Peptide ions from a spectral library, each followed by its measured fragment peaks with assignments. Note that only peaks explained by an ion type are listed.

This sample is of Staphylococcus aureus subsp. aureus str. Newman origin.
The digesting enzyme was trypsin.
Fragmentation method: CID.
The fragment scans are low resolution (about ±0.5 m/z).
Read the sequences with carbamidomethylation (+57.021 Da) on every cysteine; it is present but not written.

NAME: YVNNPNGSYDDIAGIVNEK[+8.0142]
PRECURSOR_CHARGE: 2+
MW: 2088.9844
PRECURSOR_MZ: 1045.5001
mass/charge,INTENSITY,label
398.22,151,y3
491.26,134,b4
497.30,366,y4
667.44,410,y6
668.43,87,y6 isotope
685.56,91,b6-NH3
738.49,435,y7
742.35,96,b7-NH3
800.50,394,y15(2+)
829.48,115,b8-NH3
851.65,225,y8
857.43,99,y16(2+)
914.49,189,y17(2+)
966.48,253,y9
991.69,82,b9-H2O
1081.63,298,y10
1239.61,105,b11
1244.74,317,y11
1331.80,208,y12
1335.65,192,b12-NH3
1352.76,125,b12
1388.85,394,y13
1406.81,85,b13-NH3
1423.74,135,b13
1502.86,142,y14
1576.91,119,b15-NH3
1593.79,249,b15
1599.86,999,y15
1714.01,136,y16
Confidence in the match: 0.99

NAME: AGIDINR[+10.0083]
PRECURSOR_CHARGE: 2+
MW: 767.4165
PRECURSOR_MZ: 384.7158
mass/charge,INTENSITY,label
129.02,35,b2
185.20,31,y1
242.08,149,b3
264.18,77,y4(2+)
299.28,165,y2
320.66,516,y5(2+)
349.24,77,y6(2+)
357.22,177,b4
375.57,226,parent-H2O(2+)
412.28,221,y3
442.36,40,a5
470.23,91,b5
471.33,31,b5 isotope
527.34,999,y4
556.34,31,a6
640.43,140,y5
697.44,86,y6
Confidence in the match: 0.99